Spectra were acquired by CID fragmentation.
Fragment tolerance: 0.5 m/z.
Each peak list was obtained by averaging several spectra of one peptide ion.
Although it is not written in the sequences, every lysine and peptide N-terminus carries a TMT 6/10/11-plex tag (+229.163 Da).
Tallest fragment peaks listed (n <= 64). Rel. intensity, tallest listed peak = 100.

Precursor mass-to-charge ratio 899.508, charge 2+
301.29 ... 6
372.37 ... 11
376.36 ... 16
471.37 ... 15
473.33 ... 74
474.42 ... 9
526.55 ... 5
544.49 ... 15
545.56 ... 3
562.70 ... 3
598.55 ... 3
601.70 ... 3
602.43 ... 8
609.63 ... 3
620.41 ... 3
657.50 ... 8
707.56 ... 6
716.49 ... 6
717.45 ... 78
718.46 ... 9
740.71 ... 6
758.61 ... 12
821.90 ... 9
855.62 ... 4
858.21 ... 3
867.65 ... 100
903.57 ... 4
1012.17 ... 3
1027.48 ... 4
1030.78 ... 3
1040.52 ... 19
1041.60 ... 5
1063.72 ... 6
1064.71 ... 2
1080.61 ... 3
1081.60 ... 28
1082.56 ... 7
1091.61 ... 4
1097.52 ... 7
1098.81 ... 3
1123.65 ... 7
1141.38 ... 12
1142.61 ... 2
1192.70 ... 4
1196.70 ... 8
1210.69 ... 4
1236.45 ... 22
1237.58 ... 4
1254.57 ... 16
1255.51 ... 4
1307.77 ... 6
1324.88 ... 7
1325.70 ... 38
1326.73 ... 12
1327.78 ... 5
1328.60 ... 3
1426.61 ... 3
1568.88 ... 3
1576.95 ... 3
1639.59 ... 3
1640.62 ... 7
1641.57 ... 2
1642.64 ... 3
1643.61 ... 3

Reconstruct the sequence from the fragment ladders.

Neutral precursor mass: 1797.001 Da, from m/z 899.508 at charge 2+.

The y series is read from the C-terminus and starts from water plus a proton (19.018):
y1 376.36: +357.34 = K(+229.16)
y2 473.33: +96.97 = P
y3 544.49: +71.16 = A
y4 657.50: +113.01 = L/I
y5 758.61: +101.11 = T
y7 1081.60: +322.99 = a gap that fits H + W (order open)
y8 1196.70: +115.10 = D
From the last y ion to the whole peptide (MH+): 601.31 = a gap consistent with W + W, after taking off the terminal +229.16

b ladder, starting at 1.007 for a proton, read from the N-terminus:
b1 301.29: +300.28 = A with the terminal +229.16
b2 372.37: +71.08 = A
b3 471.37: +99.00 = V
b4 602.43: +131.06 = M
b5 717.45: +115.02 = D
b6 903.57: +186.12 = W
b7 1040.52: +136.95 = H
b9 1254.57: +214.05 = a gap that fits D + V, or L/I + T (order open)
b10 1325.70: +71.13 = A
The gap from the last b ion to the whole peptide (MH+, less water) is 454.30, which corresponds to a gap that fits K(+229.16) + P (order open)

The matched peptide is AAVMDWHTLAPK, calculated mass 1797.001 Da. The masses do not tell L from I, so that choice is not read from the ladders.

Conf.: 0.99
Annotation: 301.29 is b1+, 372.37 is b2+, 376.36 is y1+, 471.37 is b3+, 473.33 is y2+, 474.42 is y2+ M+1, 544.49 is y3+, 545.56 is y3+ M+1, 602.43 is b4+, 657.50 is y4+, 717.45 is b5+, 718.46 is b5+ M+1, 758.61 is y5+, 903.57 is b6+, 1040.52 is b7+, 1041.60 is b7+ M+1, 1063.72 is y7-H2O+, 1081.60 is y7+, 1082.56 is y7+ M+1, 1123.65 is b8-H2O+, 1196.70 is y8+, 1254.57 is b9+, 1255.51 is b9+ M+1, 1307.77 is b10-H2O+, 1325.70 is b10+, 1326.73 is b10+ M+1